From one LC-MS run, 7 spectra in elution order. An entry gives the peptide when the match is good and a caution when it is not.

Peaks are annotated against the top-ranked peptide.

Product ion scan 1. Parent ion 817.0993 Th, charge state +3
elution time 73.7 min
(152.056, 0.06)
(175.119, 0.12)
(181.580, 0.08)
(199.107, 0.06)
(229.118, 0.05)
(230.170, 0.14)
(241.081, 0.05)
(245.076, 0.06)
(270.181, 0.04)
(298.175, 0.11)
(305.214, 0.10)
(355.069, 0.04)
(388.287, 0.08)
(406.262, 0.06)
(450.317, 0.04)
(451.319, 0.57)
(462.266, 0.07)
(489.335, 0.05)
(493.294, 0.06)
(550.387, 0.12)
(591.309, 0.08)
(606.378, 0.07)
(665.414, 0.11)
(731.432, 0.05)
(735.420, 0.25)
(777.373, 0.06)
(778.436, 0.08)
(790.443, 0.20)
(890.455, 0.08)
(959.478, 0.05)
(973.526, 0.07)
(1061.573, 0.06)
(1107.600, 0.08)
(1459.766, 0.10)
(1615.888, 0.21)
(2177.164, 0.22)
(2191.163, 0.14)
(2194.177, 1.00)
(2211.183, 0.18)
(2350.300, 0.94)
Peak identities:
  175.119 y1
  462.266 y4
  591.309 y5
  777.373 y7
  890.455 y8
  406.262 b1
  493.294 b2
  606.378 b3
  735.420 b4
  959.478 y9-H3PO4
  973.526 y15-H3PO4++
  731.432 b8-H3PO4++
  305.214 cleaved tag
Best match: (tmtpro)-TSLEPQK(tmtpro)S(ph)LGEESLSR, probability 0.99
Monoisotopic mass: 2448.2758 Da
Precursor error: +0.1 ppm
Backbone bonds with an ion: 9 of 15
Measured neutral mass: 2448.276 Da

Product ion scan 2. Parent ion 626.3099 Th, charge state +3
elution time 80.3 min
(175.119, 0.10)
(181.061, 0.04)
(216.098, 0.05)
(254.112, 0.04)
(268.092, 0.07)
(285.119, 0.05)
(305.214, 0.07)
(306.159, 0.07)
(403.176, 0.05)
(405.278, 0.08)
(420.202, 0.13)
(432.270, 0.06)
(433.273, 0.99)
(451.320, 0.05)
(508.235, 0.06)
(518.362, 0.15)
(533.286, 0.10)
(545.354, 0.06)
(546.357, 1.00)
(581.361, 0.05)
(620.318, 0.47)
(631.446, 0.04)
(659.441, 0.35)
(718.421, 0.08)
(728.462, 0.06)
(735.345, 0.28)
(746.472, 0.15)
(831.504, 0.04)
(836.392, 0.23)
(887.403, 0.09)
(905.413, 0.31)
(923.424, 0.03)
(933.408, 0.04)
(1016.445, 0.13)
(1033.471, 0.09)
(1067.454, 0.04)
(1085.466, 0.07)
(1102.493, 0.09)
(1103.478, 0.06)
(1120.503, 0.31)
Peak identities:
  175.119 y1
  306.159 y2
  420.202 y3
  533.286 y4
  620.318 y5
  735.345 y6
  836.392 y7
  433.273 b1
  546.357 b2
  659.441 b3
  746.472 b4
  403.176 y3-NH3
  905.413 y8-H3PO4
  1033.471 y9-H3PO4
  1120.503 y10-H3PO4
  728.462 b4-H2O
  405.278 a1
  518.362 a2
  631.446 a3
  216.098 int SQ
  305.214 cleaved tag
Best match: (tmtpro)-QILSQS(ph)TDSLNMR, probability 0.80; alternatively (tmtpro)-QILS(ph)QSTDSLNMR, probability 0.15
These differ only in where the modification sits.
Measured neutral mass: 1875.908 Da

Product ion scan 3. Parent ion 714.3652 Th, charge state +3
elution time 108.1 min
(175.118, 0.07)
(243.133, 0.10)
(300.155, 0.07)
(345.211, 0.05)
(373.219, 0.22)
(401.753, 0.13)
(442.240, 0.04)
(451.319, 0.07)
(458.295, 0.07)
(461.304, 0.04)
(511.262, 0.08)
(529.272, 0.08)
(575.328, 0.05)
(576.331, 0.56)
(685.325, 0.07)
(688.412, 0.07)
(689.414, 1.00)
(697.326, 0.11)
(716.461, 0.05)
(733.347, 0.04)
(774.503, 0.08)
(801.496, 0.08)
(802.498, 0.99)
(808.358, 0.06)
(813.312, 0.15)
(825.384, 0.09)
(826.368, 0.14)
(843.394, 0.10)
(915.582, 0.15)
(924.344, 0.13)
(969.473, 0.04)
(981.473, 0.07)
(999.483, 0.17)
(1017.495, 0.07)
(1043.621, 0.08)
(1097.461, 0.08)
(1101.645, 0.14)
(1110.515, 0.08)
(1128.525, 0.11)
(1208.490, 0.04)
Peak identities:
  175.118 y1
  373.219 y3
  813.312 y7
  1097.461 y10
  461.304 b2
  576.331 b3
  689.414 b4
  802.498 b5
  915.582 b6
  1101.645 b8
  442.240 y4-H3PO4
  529.272 y5-H3PO4
  843.394 y8-H3PO4
  924.344 y8-NH3
  999.483 y10-H3PO4
  1128.525 y11-H3PO4
  1208.490 y11-H2O
  774.503 a5
  243.133 int LE
  300.155 int LEG
Best match: (tmtpro)-GVDLLLEGVQGESS(ph)PTR, probability 0.95
Monoisotopic mass: 2140.0738 Da
Precursor error: +0.0 ppm
Backbone bonds with an ion: 10 of 16
Measured neutral mass: 2140.074 Da

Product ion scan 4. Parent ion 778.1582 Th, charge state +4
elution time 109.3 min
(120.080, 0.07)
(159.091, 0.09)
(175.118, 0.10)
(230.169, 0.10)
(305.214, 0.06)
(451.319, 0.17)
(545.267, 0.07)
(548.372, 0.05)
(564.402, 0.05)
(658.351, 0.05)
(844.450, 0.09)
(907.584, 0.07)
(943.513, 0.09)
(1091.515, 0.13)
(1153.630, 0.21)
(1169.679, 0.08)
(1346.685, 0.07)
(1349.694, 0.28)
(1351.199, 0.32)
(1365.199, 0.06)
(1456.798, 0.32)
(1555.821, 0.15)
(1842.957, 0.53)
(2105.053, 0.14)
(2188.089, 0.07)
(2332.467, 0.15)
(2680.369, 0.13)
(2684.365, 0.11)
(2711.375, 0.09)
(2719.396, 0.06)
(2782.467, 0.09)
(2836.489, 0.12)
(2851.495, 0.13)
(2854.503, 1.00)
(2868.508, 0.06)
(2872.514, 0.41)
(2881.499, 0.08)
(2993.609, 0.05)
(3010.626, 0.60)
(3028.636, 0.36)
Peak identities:
  175.118 y1
  1153.630 y10
  1456.798 y12
  1842.957 y15
  2105.053 y17
  2188.089 y18-H2O
  907.584 b3-H3PO4
  1169.679 b5-H3PO4
  120.080 imm F
  159.091 imm W
  305.214 cleaved tag
Best match: (tmtpro)-S(ph)K(tmtpro)TFDWAEFRPIQQALAQER, probability 0.55; alternatively (tmtpro)-SK(tmtpro)T(ph)FDWAEFRPIQQALAQER, probability 0.35
These differ only in where the modification sits.
Measured neutral mass: 3108.604 Da

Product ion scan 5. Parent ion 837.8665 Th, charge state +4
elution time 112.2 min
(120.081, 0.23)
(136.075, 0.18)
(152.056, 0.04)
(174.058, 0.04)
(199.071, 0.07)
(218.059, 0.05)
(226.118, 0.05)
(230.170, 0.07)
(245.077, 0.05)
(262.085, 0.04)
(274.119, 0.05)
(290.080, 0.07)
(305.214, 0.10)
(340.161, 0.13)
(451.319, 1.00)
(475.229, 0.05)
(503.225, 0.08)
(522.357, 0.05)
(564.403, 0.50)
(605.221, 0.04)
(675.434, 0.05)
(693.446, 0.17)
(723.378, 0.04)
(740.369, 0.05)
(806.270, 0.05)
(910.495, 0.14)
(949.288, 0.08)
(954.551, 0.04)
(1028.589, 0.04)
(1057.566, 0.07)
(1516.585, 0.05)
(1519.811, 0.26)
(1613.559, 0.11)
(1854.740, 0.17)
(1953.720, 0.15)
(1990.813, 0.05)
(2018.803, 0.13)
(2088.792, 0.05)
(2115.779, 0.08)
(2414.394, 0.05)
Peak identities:
  451.319 y1
  564.403 y2
  693.446 y3
  910.495 y5
  1057.566 y6
  174.058 b1
  675.434 y3-H2O
  218.059 int GC(cam)
  226.118 int PQ
  245.077 int ED
  262.085 int NM(ox)
  290.080 int C(cam)E
  340.161 int PQN
  503.225 int PQNY
  120.081 imm F
  136.075 imm Y
  305.214 cleaved tag
Best match: (ac)-MEDSMDMNM(ox)S(ph)PLRPQNYLFGC(cam)ELK(tmtpro), probability 0.30; alternatively (ac)-MEDSM(ox)DMNMS(ph)PLRPQNYLFGC(cam)ELK(tmtpro), probability 0.25; alternatively (ac)-MEDSMDM(ox)NMS(ph)PLRPQNYLFGC(cam)ELK(tmtpro), probability 0.25
These differ only in where the modification sits.
Measured neutral mass: 3347.437 Da

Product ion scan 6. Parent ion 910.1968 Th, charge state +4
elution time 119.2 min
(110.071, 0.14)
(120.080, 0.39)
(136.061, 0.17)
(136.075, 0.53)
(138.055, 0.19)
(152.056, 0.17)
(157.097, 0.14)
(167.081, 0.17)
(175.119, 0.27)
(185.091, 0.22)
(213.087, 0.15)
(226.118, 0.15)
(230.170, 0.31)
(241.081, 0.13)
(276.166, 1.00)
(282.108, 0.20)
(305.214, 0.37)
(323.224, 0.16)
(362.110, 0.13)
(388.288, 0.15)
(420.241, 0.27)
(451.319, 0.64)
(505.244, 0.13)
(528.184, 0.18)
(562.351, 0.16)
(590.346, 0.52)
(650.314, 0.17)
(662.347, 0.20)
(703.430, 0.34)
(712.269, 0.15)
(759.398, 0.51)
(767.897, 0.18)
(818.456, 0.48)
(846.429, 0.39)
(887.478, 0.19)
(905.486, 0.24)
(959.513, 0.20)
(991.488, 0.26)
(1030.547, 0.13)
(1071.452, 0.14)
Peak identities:
  175.119 y1
  276.166 y2
  662.347 y6
  759.398 y7
  846.429 y8
  959.513 y9
  1030.547 y10
  767.897 y14++
  420.241 b1
  590.346 b3
  703.430 b4
  818.456 b5
  905.486 b6
  887.478 b6-H2O
  562.351 a3
  157.097 int SP-CO
  167.081 int SP-H2O
  185.091 int SP
  213.087 int PD
  362.110 int PPS(ph)
  505.244 int PPFY
  120.080 imm F
  136.075 imm Y
  305.214 cleaved tag
Best match: (tmtpro)-DGLLDSPDSGLPPS(ph)PSPSPPFYALSPGTLDTR, probability 0.20; alternatively (tmtpro)-DGLLDSPDSGLPPSPS(ph)PSPPFYALSPGTLDTR, probability 0.20; alternatively (tmtpro)-DGLLDSPDSGLPPSPSPS(ph)PPFYALSPGTLDTR, probability 0.20; alternatively (tmtpro)-DGLLDSPDS(ph)GLPPSPSPSPPFYALSPGTLDTR, probability 0.20
These differ only in where the modification sits.
Measured neutral mass: 3636.758 Da

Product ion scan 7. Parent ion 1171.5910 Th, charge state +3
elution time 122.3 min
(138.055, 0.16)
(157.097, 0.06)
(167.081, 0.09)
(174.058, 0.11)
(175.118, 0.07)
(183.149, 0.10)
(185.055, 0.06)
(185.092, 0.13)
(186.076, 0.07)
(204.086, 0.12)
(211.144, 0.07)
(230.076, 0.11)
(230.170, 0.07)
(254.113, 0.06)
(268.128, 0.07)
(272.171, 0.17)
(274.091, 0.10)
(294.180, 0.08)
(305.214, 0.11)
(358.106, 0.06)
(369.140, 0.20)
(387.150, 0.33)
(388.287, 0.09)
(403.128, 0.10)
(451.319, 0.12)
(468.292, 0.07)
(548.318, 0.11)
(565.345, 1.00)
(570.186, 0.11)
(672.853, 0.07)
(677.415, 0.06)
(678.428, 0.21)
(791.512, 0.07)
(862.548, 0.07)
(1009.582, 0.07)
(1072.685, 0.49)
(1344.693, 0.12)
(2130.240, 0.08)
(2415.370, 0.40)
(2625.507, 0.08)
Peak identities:
  175.118 y1
  272.171 y2
  468.292 y4
  565.345 y5
  678.428 y6
  791.512 y7
  862.548 y8
  1072.685 y10
  174.058 b1
  403.128 b3
  548.318 y5-NH3
  1009.582 y16-H3PO4++
  570.186 b5-NH3
  157.097 int PS-CO
  167.081 int PS-H2O
  183.149 int PL-CO
  185.092 int PS
  211.144 int PL
  230.076 int DN
  294.180 int PPV
  387.150 int PSSD
  305.214 cleaved tag
Best match: (ac)-MDNPSSDPLPSTLS(ph)GEEEK(tmtpro)PLALLPPVPR, probability 0.80
Measured neutral mass: 3511.751 Da

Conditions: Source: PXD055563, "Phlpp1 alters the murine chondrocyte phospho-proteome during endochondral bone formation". This one is from Mus musculus. The sample: material: chondrocytes; extract: phosphopeptide enriched (Fe-NTA); fraction: 08. The digest was prepared with trypsin. The data come from Orbitrap Fusion Lumos.